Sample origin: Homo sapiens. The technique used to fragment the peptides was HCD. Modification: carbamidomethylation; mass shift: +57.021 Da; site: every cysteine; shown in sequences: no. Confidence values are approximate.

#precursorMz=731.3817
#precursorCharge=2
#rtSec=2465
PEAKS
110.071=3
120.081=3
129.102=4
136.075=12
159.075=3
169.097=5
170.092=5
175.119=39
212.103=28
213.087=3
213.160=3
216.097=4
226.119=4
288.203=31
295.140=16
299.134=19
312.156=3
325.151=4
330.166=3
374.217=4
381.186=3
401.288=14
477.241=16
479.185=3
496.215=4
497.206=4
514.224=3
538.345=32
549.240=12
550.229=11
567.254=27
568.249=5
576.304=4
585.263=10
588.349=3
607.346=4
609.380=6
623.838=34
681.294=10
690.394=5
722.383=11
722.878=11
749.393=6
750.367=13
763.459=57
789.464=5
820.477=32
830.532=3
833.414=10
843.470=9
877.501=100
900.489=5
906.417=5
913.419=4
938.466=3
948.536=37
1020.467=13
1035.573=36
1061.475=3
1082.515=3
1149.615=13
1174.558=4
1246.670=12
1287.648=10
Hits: {"GGTPNSAGGPGAHILR": "secure, 99%"}
Modifications: none | Elemental formula: C61H100N22O20 | Calculated mass: 1460.7484 Da | Taxon: Homo sapiens | Stretches of unproven order: G1-T3, P10-G11
Peak annotations: immonium H = 110.071; int. GT = 159.075; y1 = 175.119; int. PN = 212.103; b3 = 216.097; int. PGA = 226.119; y2 = 288.203; b4-H2O = 295.140; int. PNS = 299.134; y3 = 401.288; b6-H2O = 496.215; b6-NH3 = 497.206; b6 = 514.224; y4 = 538.345; b7-H2O = 567.254; b7 = 585.263; y5 = 609.380; y13 2+ = 623.838; b9-H2O = 681.294; prec-H2O 2+ = 722.383; prec-NH3 2+ = 722.878; y7 = 763.459; y8 = 820.477; y9 = 877.501; b12-H2O = 906.417; y10 = 948.536; y11 = 1035.573; b13 = 1061.475; y12 = 1149.615; b14 = 1174.558; y13 = 1246.670; b15 = 1287.648